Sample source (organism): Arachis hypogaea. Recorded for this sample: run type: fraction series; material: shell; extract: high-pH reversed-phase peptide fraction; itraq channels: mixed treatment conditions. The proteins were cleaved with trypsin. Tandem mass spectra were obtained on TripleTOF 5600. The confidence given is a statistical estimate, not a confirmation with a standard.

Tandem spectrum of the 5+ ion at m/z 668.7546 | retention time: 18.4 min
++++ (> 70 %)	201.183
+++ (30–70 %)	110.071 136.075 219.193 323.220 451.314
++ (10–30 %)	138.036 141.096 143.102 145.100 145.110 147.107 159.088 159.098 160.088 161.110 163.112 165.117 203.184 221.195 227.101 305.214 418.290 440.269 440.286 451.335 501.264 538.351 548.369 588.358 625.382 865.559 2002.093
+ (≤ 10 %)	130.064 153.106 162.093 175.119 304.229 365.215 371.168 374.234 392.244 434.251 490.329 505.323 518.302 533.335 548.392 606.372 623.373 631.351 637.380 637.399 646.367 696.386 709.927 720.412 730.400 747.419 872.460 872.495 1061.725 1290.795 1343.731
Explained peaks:
* 451.314 = y(1) +K[iTRAQ8plex]
* 538.351 = y(2) +S
* 625.382 = y(3) +S
* 865.559 = b(3) +[iTRAQ8plex]-GK[iTRAQ8plex]A
* 1290.795 = b(7)
* 709.927 = b(8)^2 +Q
* 637.399 = b(7)-NH3^2
* 136.075 = imm(Y)
Candidate peptides:
  [iTRAQ8plex]-GK[iTRAQ8plex]APVTQQLPGESDSDYADFSSK[iTRAQ8plex] - 90%
Modified residues: an iTRAQ 8-plex tag on the N-terminus, an iTRAQ 8-plex tag on K2 and an iTRAQ 8-plex tag on K23 | Molecular formula: C125[13C]21H231N36[15N]3O49 | Matched intensity: 17% | Bond coverage: 6 of 22 | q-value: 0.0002 | Order not shown by the fragments: G1-A3, P4-Q7, L9-F20